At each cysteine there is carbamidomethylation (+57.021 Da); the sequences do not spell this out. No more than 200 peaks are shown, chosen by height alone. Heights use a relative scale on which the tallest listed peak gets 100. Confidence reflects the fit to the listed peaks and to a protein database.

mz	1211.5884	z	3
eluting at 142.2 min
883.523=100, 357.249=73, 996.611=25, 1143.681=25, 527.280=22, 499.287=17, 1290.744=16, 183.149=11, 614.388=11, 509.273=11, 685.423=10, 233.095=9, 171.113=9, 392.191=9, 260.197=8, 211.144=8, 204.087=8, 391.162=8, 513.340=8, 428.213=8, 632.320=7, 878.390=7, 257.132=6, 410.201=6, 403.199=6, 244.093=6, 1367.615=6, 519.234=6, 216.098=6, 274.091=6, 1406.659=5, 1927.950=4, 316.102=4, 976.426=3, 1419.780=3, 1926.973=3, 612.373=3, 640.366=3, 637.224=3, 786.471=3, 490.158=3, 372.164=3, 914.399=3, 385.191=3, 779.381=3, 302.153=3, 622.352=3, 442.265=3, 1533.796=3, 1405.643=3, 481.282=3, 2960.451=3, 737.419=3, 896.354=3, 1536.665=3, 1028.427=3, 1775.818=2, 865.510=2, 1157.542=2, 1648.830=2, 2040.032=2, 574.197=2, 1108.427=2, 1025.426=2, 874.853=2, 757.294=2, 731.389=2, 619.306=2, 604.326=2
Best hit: GLMTNTDNEVFAHYIFMDNEFFLPTATGVPLK
Posterior probability: 0.99
Modifications: none | Precursor mass error: +1.8 ppm | Explained intensity: 71% | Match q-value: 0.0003 | Protein: Apolipoprotein B-100 isoform X1 (apobb.1, A0A1S3M8X5) | Order not shown by the fragments: G1-L2, N5-Y14, F16-N19, G28-V29, L31-K32
Peak annotations:
* 171.113 = b2
* 183.149 = internal LP-CO
* 211.144 = internal LP
* 216.098 = internal TN
* 233.095 = internal MT
* 244.093 = internal NE
* 260.197 = y2
* 302.153 = b3
* 357.249 = y3
* 372.164 = internal AHY
* 385.191 = b4-H2O
* 391.162 = internal NEF
* 403.199 = b4
* 428.213 = internal PTATG
* 442.265 = y9²⁺
* 490.158 = internal MDNE
* 513.340 = y5
* 519.234 = internal FAHY
* 527.280 = internal PTATGV
* 614.388 = y6
* 685.423 = y7
* 786.471 = y8
* 865.510 = y9-H2O
* 883.523 = y9
* 996.611 = y10
* 1143.681 = y11
* 1290.744 = y12
* 1419.780 = y13
* 1926.973 = y17
* 2040.032 = y18

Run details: The sample originates from Salmo salar. The sample: material: blood plasma. The protein sample was treated with trypsin for digestion. The data come from Q Exactive.